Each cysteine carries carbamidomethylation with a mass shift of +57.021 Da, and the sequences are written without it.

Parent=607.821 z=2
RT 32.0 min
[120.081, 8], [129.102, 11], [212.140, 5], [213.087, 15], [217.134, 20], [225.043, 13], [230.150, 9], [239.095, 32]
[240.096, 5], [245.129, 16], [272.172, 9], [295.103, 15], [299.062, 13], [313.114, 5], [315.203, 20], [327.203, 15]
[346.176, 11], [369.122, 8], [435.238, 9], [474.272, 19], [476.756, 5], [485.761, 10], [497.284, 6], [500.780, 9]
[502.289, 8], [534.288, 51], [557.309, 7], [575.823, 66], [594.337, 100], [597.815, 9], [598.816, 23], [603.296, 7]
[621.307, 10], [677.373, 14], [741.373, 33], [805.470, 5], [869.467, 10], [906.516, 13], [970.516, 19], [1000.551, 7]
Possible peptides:
1) FPTKM(+15.99)PPQPR: 99%
Explained intensity: 76%
From protein: Matrix metalloproteinase-14 (MMP14, P50281)
Position in protein: 289-298
Taxon: Homo sapiens
Peptide ends: one end was not made by the enzyme
Explained peaks:
120.081 → imm. F
212.140 → int TK-H2O
217.134 → a2
230.150 → int TK
245.129 → b2
272.172 → y2
327.203 → int PTK
346.176 → b3
435.238 → y7^2+
474.272 → b4
476.756 → y8-H2O^2+
485.761 → y8^2+
497.284 → y4
502.289 → y9-CH4SO^2+
534.288 → y9^2+
557.309 → b5-CH4SO
575.823 → parent-CH4SO^2+
594.337 → y5
598.816 → parent-H2O^2+
603.296 → b5-H2O
621.307 → b5
677.373 → y6-CH4SO
741.373 → y6
805.470 → y7-CH4SO
869.467 → y7
906.516 → y8-CH4SO
970.516 → y8

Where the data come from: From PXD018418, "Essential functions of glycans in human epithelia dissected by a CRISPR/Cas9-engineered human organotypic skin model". This one is from Homo sapiens. Human N/TERT-1 keratinocytes, used to build CRISPR/Cas9-engineered organotypic skin tissues, were profiled for O-GalNAc glycoproteome. Digests were desialylated, enriched by Jacalin lectin weak affinity chromatography and fractionated at high pH before ETD/HCD analysis. Cell lysis in RapiGest, reduction/alkylation, trypsin/chymotrypsin/Glu-C digestion, C18 cleanup, neuraminidase, Jacalin LWAC enrichment of O-GalNAc glycopeptides, high-pH reversed-phase fractionation; Orbitrap Fusion Lumos with ETD/HCD. Experimental condition: run type: fraction series; strain: N/TERT-1 keratinocytes; material: cells; medium: Keratinocyte Serum-free Medium; extract: Jacalin LWAC O-GalNAc glycopeptide enrichment after neuraminidase; fraction: high pH fraction 3. Proteins were cut into peptides with trypsin. Mass spectrometer: Orbitrap Fusion Lumos.